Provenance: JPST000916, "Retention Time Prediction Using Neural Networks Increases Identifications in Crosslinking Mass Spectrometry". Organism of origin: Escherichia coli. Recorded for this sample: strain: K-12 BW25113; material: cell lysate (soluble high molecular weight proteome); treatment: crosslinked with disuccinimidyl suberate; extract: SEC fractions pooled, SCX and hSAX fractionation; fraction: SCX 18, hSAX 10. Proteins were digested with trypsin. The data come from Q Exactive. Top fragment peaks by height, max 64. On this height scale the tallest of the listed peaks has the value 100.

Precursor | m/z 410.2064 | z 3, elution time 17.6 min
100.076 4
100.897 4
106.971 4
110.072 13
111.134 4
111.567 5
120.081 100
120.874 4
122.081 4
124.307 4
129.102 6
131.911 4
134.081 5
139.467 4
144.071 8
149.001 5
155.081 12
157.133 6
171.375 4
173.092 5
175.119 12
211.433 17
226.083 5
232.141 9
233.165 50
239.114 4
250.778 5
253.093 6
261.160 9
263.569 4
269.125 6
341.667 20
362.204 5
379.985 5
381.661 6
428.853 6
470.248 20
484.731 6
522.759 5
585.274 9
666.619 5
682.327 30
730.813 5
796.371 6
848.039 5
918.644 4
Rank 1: FIATNPDTHGR - very strong, 99%
PTMs: none
Formula: C53H81N17O17
Calculated mass: 1227.5996 Da
Bond coverage: 7 of 10
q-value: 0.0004
Protein's organism: Escherichia coli
Order taken from the database: F1-I2, A3-T4, T8-H9
Fragment assignments:
| m/z | ion |
|---|---|
| 175.119 | y1 |
| 232.141 | y2 |
| 470.248 | y4 |
| 585.274 | y5 |
| 682.327 | y6 |
| 341.667 | y6++ |
| 796.371 | y7 |
| 484.731 | y9++ |
| 261.160 | b2 |
| 233.165 | a2 |
| 155.081 | internal-AT-H2O |
| 173.092 | internal-AT |
| 239.114 | internal-TH |
| 110.072 | imm H |
| 120.081 | imm F |